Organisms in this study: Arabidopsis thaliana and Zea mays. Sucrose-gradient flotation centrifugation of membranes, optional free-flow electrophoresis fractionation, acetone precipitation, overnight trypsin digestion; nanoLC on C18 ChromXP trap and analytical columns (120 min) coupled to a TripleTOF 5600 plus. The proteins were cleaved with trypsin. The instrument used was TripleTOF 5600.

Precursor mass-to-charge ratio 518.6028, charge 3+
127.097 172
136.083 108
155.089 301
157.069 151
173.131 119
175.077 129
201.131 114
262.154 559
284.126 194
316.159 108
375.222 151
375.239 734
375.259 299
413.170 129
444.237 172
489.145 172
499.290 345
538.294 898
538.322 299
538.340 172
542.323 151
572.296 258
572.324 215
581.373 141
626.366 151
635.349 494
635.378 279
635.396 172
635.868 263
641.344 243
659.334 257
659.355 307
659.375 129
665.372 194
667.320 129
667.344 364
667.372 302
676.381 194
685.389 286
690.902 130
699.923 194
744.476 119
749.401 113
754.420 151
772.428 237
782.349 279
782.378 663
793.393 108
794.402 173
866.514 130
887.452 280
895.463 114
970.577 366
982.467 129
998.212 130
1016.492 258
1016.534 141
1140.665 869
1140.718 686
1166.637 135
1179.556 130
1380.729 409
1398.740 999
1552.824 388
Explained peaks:
ion	m/z
y2	262.154
y3	375.239
y4	538.294
y5	667.344
y6	782.378
y7	895.463
y8	982.467
y10	1166.637
y12 2+	676.381
b6	572.296
b7	659.334
b8	772.428
b9	887.452
b9 2+	444.237
b10	1016.492
b11	1179.556
y12-H2O 2+	667.372
b7-H2O	641.344
b8-H2O	754.420
a2	175.077
Candidate peptides:
#1 SDGKLASLDEYISR - 0.99
Mods: none
Theoretical neutral mass: 1552.7733 Da
Error: +8.5 ppm
Backbone bonds with an ion: 9 of 13
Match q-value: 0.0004
Precursor neutral mass: 1552.787 Da